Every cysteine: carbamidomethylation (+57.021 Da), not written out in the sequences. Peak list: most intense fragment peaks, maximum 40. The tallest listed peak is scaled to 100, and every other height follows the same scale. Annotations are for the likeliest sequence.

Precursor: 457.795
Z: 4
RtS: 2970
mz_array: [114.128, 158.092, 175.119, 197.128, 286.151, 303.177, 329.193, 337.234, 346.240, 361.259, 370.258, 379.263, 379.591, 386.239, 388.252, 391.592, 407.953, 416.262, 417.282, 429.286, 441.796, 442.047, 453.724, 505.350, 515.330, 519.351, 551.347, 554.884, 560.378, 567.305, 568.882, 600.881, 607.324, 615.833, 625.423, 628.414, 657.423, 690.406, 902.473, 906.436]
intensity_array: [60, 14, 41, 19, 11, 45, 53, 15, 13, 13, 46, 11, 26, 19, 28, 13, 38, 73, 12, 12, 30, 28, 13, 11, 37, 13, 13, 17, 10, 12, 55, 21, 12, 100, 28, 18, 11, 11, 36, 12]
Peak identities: 158.092 [y1-NH3] | 175.119 [y1] | 286.151 [y3-NH3] | 303.177 [y3] | 361.259 [a3] | 379.591 [y11+++] | 416.262 [y4] | 441.796 [precursor-CH4SO++++] | 442.047 [precursor-CH4SO++++ iso1] | 515.330 [y5] | 551.347 [b9++] | 568.882 [y11++] | 600.881 [b10++] | 628.414 [y6] | 657.423 [b11++]
Ranked matches:
* (me2)-GK(me2)FM(ox)K(me2)PGK(me2)VVLVLAGR (possible)

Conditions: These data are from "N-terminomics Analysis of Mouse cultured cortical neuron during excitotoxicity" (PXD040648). Species sampled: Mus musculus. Conditions of this sample: strain: C57BL/6; material: primary cortical neurons (embryonic, 7 days in vitro); medium: neurobasal medium with B27; extract: N-terminal peptide enrichment (TAILS); fraction: fraction 2. The protein sample was treated with trypsin for digestion. Fragmentation was carried out by HCD, with LTQ Orbitrap as the instrument.